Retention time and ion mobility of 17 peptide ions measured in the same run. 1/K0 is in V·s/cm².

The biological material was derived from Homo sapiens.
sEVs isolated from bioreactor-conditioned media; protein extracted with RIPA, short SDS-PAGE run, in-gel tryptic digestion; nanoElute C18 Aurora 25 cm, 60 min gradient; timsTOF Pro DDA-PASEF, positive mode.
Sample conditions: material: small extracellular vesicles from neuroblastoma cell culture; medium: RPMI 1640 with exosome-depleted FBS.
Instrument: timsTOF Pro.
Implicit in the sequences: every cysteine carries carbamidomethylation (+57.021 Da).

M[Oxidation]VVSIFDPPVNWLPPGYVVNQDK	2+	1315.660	56.9	1.338
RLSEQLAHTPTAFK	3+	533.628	19.2	0.820
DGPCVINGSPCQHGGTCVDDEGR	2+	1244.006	19.6	1.192
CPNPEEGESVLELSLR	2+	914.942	39.6	1.086
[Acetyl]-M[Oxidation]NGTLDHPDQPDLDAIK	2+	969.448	30.5	1.143
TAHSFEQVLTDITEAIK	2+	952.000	53.0	1.165
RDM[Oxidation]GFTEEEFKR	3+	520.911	15.0	0.813
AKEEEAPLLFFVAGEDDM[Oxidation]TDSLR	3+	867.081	48.8	0.952
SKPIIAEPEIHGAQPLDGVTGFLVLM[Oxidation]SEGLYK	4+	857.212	50.6	1.107
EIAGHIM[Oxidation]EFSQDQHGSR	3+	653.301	16.2	0.883
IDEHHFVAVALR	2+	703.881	25.0	0.992
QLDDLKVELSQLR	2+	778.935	36.5	1.078
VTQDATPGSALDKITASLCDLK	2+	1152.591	45.4	1.251
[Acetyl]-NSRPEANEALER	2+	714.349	13.4	0.970
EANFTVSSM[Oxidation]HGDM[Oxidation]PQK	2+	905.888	12.8	1.104
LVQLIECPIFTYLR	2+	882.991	55.2	1.103
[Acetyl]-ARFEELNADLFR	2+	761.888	39.8	1.041